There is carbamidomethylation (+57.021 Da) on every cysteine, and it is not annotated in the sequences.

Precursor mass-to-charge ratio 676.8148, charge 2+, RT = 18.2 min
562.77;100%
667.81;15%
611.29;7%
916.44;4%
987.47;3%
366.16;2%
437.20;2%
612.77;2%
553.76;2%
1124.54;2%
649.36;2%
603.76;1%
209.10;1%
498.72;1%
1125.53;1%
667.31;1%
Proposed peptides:
  MPHAGGKFYGCK 90%
Formula: C60H89N17O15S2
Calculated monoisotopic mass: 1351.6165 Da
Precursor mass error: -1.1 ppm
Intensity explained: 94%
Order not shown by the fragments: G5-C11
What each peak is:
- HA internal, 209.10
- b3, 366.16
- b4, 437.20
- y10^2+, 562.77
- b11^2+, 603.76
- y11^2+, 611.29
- prec-H2O^2+, 667.81
- y8, 916.44
- y9, 987.47
- y10, 1124.54

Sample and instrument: Sample details: run type: standard. MS/MS fragmentation: HCD. The sample consists of synthetic peptides.